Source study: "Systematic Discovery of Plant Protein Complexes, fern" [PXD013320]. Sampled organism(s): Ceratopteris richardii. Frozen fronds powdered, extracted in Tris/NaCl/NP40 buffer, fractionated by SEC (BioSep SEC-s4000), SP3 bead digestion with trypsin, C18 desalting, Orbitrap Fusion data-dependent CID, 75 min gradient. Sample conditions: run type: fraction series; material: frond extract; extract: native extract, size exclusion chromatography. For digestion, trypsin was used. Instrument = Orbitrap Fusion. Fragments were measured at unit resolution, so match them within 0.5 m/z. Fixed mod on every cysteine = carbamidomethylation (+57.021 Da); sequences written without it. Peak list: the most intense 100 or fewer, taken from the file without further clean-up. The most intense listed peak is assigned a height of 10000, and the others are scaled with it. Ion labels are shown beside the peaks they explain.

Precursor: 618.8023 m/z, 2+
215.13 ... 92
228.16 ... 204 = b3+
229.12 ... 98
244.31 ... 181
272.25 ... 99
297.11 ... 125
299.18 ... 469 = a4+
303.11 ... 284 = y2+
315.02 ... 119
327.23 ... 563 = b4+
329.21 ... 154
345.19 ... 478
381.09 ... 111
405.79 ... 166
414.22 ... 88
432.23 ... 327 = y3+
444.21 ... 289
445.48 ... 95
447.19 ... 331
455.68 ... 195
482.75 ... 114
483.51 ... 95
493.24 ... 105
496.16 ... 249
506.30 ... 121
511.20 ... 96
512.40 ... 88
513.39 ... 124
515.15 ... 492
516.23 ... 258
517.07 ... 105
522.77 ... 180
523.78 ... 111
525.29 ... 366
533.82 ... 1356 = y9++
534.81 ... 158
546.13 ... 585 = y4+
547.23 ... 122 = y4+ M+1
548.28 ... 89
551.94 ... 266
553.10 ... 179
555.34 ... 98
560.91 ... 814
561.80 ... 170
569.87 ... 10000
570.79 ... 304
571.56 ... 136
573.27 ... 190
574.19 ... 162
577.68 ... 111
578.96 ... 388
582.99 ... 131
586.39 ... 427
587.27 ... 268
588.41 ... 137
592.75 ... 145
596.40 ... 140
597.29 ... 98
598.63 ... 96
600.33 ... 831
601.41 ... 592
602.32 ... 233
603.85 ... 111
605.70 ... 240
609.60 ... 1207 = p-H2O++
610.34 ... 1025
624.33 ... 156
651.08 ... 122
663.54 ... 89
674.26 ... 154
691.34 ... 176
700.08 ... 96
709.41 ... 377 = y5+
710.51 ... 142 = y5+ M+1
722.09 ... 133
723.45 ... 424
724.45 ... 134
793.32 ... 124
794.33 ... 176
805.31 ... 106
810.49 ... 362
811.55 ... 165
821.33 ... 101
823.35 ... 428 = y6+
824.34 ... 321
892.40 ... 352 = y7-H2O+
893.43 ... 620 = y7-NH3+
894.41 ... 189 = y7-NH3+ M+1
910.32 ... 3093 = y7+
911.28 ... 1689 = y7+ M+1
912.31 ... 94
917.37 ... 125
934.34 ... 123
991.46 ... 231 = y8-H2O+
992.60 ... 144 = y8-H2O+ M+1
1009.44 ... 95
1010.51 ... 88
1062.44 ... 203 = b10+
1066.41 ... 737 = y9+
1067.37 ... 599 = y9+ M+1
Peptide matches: {"AVGVSNYNEQR": "99%"}
Modified residues: none; Molecular formula: C51H81N17O19; Calculated monoisotopic mass: 1235.5895 Da; Cleavages seen: 9 of 10; From protein: NADP-dependent oxidoreductase domain-containing protein (KP509_06G005400, A0A8T2UI69); Protein positions: 27-37; Organism: Ceratopteris richardii; Neutral mass: 1235.590 Da